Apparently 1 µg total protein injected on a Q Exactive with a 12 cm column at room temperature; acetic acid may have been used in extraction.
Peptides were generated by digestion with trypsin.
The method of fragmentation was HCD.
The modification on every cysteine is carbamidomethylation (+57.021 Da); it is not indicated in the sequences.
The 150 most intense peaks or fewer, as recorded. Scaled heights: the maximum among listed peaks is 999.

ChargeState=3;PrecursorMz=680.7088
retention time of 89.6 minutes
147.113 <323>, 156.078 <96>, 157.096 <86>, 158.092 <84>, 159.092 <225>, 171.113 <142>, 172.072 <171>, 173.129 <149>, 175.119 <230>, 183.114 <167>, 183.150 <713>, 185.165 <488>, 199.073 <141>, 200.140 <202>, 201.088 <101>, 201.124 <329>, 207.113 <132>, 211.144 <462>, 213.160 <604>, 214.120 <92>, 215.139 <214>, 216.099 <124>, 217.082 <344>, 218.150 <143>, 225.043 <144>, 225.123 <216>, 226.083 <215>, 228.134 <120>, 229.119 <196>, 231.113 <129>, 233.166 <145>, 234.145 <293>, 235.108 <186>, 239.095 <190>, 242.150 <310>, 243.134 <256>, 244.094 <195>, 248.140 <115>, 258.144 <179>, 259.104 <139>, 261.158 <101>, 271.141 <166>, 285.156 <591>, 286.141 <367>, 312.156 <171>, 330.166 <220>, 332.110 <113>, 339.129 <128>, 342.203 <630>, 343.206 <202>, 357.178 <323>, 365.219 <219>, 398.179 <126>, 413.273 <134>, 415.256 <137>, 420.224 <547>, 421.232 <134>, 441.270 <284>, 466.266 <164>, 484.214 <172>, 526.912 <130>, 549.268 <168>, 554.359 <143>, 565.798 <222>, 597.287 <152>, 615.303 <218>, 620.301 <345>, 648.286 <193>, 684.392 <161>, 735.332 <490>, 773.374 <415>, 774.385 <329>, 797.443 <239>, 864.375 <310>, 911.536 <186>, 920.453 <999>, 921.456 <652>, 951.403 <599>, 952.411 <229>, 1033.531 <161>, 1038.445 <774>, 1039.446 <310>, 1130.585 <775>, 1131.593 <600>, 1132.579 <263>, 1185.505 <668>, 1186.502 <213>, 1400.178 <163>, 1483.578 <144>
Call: VLEVLENIPIFGSYTFAK
Assignment confidence: 99%
Also possible: -
Mods: none
Elemental formula: C98H150N20O27
Theoretical neutral mass: 2039.0979 Da
Explained intensity: 35%
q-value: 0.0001
Precursor neutral mass: 2039.105 Da
Order not shown by the fragments: V1-L2, E6-N7, G12-Y14
Annotation:
mz,ion
147.11,y1
183.11,y3^2
185.17,a2
200.14,y2-18
201.12,y2-17
213.16,b2
218.15,y2
225.12,y4-17^2
342.20,b3
343.21,b3 M+1
357.18,int(LEN)
365.22,y3
441.27,b4
466.27,y4
554.36,b5
565.80,y10^2
773.37,y7
797.44,b7
920.45,y8
921.46,y8 M+1
1033.53,y9
1130.59,y10
1131.59,y10 M+1